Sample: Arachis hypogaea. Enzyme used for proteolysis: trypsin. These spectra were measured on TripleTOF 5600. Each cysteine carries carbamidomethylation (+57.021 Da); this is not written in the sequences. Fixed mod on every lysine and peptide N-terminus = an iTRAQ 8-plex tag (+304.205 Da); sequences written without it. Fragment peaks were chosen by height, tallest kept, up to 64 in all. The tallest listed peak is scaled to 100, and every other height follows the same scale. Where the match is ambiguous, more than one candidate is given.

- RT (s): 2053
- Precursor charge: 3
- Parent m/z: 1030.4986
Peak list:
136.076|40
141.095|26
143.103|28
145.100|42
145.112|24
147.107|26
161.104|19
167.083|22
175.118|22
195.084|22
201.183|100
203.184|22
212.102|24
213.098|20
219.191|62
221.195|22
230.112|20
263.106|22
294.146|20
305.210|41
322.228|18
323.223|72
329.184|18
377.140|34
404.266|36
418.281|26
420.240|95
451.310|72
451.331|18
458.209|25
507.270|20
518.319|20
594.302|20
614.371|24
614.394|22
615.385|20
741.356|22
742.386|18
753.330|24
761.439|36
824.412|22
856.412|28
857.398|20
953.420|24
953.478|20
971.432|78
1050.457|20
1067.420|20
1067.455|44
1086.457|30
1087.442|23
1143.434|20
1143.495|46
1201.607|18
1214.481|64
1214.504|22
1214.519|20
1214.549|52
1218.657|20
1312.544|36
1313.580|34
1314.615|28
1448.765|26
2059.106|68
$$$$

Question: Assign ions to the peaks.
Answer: 451.310 -> y1 +K | 614.371 -> y2 +Y | 761.439 -> y3 +F | 1218.657 -> y7 | 1448.765 -> y9 +MV | 420.240 -> b1 +D | 507.270 -> b2 +S | 594.302 -> b3 +S | 856.412 -> b5 +FD | 971.432 -> b6 +D | 1086.457 -> b7 +N(deam) | 1143.495 -> b8 +G | 1214.504 -> b9 +A | 1313.580 -> b10 +V | 1201.607 -> y7-NH3 | 953.420 -> b6-H2O | 329.184 -> int(VQT) | 136.076 -> imm(Y)

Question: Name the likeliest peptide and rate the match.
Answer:
1. DSSFDDN(deam)GAVQTVMVNTNQFYK (prob. 0.99)

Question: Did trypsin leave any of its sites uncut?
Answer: No site was missed.

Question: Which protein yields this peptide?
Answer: Conserved oligomeric Golgi complex subunit 3 (Ahy_A01g001763, A0A445EPF7), residues 74 to 95 (not unique: other genes encoding it, 1).